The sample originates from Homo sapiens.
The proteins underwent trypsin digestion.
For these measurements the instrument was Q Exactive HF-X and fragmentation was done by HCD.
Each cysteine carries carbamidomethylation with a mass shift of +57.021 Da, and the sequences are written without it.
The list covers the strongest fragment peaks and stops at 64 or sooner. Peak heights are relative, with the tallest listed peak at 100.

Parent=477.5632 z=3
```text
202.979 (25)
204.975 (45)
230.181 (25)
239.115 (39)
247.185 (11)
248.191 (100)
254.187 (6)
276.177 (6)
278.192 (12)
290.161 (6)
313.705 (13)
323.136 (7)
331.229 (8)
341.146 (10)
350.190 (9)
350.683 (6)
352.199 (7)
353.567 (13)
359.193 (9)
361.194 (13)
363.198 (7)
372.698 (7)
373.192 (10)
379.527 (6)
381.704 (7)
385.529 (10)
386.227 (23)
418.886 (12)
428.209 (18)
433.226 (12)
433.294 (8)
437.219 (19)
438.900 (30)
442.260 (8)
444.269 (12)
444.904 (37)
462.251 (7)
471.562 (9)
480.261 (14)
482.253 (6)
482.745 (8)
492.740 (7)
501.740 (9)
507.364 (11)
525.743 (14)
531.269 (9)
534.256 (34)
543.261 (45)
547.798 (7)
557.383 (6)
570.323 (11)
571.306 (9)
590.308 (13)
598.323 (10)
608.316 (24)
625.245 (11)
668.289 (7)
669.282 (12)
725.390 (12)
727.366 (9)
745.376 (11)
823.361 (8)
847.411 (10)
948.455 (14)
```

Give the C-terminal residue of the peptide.
The residue is lysine (K).

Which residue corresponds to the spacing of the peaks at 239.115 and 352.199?
A gap of 113.084 fits leucine or isoleucine (L/I), residue mass 113.084.

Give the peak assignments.
248.19 is y2 +PK[+4.0251]; 823.36 is y6; 239.12 is b2 +HT; 352.20 is b3 +L; 480.26 is b4 +Q; 608.32 is b5 +Q; 745.38 is b6 +H; 373.19 is b6++; 437.22 is b7++ +Q; 501.74 is b8++ +E; 230.18 is y2-H2O; 331.23 is y3-H3PO4; 669.28 is y5-NH3; 725.39 is y6-H3PO4; 363.20 is y6-H3PO4++; 547.80 is y9-H3PO4++; 598.32 is y10-H3PO4++; 462.25 is b4-H2O; 590.31 is b5-H2O; 727.37 is b6-H2O; 492.74 is b8-H2O++; 543.26 is b9-H3PO4++; 444.90 is parent-H3PO4+++; 471.56 is parent-H2O+++

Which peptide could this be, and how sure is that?
HTLQQHQET[+79.9663]PK[+4.0251]
Probability correct: 0.99

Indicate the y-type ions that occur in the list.
y2 and y6.

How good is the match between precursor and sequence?
The expected m/z is 477.5624, making the error +1.7 ppm.

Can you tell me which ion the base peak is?
Peak at m/z 248.191, assigned y2: the last 2 residues (PK), charge 1+.

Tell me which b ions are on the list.
b2, b3, b4, b5, b6, b7 and b8.